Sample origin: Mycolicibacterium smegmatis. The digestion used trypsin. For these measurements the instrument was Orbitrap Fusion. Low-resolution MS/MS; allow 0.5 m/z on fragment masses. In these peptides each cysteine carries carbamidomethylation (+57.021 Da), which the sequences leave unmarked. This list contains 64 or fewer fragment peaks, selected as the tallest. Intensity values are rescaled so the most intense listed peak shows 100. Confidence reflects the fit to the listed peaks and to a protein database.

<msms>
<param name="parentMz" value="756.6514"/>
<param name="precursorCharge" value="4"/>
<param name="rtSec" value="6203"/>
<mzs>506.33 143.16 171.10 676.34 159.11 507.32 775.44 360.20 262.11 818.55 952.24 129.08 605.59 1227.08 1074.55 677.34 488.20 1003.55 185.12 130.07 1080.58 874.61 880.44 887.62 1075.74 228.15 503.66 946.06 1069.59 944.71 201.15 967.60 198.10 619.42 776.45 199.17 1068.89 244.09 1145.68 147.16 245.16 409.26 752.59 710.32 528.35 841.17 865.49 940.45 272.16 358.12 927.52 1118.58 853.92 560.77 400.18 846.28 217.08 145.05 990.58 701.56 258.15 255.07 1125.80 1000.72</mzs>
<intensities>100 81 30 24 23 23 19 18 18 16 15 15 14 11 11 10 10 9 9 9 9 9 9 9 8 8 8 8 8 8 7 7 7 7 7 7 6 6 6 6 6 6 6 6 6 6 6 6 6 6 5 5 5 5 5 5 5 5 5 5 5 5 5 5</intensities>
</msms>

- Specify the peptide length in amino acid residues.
  29 residues.

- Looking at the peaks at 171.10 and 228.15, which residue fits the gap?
  It works out to 57.05, which fits glycine (G) (residue mass 57.02).

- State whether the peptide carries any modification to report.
  No, none to report.

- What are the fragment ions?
  y1 +K 147.16
y2 +D 262.11
y3 +F 409.26
y4 +P 506.33
y5 +I 619.42
y6 +G 676.34
y7 +V 775.44
y8 +V 874.61
y9 +E 1003.55
y10 +A 1074.55
y11 +A 1145.68
y13^2 +KQ 701.56
y17^2 887.62
y19^2 +LL 1000.72
y21^2 +LH 1125.80
y23^2 +TT 1227.08
y24^3 +W 880.44
b2 +GL 171.10
b3 +G 228.15
y1-H2O 129.08
y2-H2O 244.09
y4-H2O 488.20
a2 143.16
Imm-W 159.11
y4 13C 507.32
y6 13C 677.34
y7 13C 776.45

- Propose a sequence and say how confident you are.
  GLGSAWTTLHLLGEGEKQAAEVVGIPFDK
Probability: 99%

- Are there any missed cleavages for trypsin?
  It contains 1, located after K17.

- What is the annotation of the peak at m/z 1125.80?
  Ion y21^2 is the peak at m/z 1125.80: the last 21 residues (LHLLGEGEKQAAEVVGIPFDK), charge 2+.